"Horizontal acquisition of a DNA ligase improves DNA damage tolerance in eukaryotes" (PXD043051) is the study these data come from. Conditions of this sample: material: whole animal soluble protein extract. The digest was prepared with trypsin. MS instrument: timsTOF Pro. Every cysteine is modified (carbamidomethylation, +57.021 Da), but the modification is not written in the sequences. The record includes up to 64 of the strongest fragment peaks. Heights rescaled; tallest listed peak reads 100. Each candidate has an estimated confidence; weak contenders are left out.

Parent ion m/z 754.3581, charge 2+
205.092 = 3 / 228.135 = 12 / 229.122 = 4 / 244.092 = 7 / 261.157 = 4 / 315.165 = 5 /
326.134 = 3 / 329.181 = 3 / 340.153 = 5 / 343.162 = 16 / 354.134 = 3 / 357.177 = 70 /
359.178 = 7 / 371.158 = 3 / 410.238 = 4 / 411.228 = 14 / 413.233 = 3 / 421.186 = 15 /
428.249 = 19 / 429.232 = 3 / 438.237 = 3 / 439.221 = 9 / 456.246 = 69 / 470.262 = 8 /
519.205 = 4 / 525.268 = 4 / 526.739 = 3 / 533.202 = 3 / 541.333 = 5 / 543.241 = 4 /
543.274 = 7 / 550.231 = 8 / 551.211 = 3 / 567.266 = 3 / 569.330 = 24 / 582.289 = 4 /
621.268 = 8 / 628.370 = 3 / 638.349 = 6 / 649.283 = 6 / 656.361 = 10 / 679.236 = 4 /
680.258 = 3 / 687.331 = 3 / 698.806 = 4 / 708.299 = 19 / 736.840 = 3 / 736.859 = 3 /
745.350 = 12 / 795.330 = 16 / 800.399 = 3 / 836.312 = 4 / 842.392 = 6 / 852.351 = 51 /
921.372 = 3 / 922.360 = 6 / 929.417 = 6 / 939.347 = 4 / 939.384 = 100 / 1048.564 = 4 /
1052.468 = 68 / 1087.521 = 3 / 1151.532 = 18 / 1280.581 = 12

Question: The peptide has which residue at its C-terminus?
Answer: Residue: lysine (K).

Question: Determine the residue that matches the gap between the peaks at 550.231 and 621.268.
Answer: It works out to 71.037, which fits alanine (A) (residue mass 71.037).

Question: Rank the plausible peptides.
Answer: {"INEVISGSSAECNK": "very strong"}

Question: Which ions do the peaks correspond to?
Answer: y2 (261.16); y3 (421.19); y4 (550.23); y5 (621.27); y6 (708.30); y7 (795.33); y8 (852.35); y9 (939.38); y10 (1052.47); y10²⁺ (526.74); y11 (1151.53); y12 (1280.58); b2 (228.14); b3 (357.18); b4 (456.25); b5 (569.33); b6 (656.36); b11 (1087.52); y4-NH3 (533.20); y9-H2O (921.37); y9-NH3 (922.36); y11-H2O²⁺ (567.27); b3-NH3 (340.15); b4-H2O (438.24); b4-NH3 (439.22); b6-H2O (638.35); a3 (329.18); a4 (428.25); a5 (541.33); a6 (628.37); precursor-H2O²⁺ (745.35); int NE (244.09); int NEV (343.16); int EVIS (429.23)